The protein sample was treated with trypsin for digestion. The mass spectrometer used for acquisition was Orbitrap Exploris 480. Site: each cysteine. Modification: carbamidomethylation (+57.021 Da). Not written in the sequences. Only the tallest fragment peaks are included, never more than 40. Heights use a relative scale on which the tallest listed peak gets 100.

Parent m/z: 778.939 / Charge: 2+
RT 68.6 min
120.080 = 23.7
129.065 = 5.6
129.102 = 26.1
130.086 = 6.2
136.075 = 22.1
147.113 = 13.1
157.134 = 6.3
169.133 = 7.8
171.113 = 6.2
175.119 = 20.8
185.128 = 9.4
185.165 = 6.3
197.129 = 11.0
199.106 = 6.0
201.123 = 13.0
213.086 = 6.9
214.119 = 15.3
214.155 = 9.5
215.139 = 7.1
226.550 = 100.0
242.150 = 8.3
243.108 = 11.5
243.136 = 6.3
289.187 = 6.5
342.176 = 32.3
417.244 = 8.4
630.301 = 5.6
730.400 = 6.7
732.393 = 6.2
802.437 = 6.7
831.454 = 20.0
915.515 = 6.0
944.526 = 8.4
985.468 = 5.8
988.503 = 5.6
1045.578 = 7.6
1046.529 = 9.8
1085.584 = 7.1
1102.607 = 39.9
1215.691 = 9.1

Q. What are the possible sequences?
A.
1. VNQIGTITEAIQAAK	0.99

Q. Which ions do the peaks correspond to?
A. y1-H2O (129.102), y1-NH3 (130.086), y1 (147.113), y2-NH3 (201.123), b2 (214.119), y3 (289.187), b3 (342.176), y4 (417.244), y7 (730.400), y8 (831.454), y9 (944.526), y10 (1045.578), y11-NH3 (1085.584), y11 (1102.607), y12 (1215.691)

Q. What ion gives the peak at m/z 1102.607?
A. Assignment for m/z 1102.607: y11, i.e. the last 11 residues (GTITEAIQAAK), charge 1+.